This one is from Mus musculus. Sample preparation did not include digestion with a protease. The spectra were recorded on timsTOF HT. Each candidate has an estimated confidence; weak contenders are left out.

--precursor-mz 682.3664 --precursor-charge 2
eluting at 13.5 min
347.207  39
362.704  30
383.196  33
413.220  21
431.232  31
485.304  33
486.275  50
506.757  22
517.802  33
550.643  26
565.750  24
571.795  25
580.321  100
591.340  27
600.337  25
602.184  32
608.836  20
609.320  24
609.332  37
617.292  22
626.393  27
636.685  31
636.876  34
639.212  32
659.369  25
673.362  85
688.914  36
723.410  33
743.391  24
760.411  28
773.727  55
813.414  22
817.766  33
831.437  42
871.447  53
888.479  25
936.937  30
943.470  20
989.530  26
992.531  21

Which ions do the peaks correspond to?
760.41 is y6, 888.48 is y7, 989.53 is y8, 580.32 is y10 2+, 831.44 is b8, 608.84 is b11 2+, 743.39 is y6-NH3, 871.45 is y7-NH3, 673.36 is precursor-H2O 2+

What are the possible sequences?
FGGLTQQVEKKE
Confidence: 0.99

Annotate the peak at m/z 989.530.
For m/z 989.530, the assignment is y8: the last 8 residues (TQQVEKKE), charge 1+.

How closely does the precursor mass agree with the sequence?
The theoretical m/z is 682.3644, which gives an error of +2.9 ppm.

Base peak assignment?
The m/z 580.321 peak is y10 2+, meaning the last 10 residues (GLTQQVEKKE), charge 2+.

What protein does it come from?
Cysteine and glycine-rich protein 3 (Csrp3, P50462), residues 183 to 194.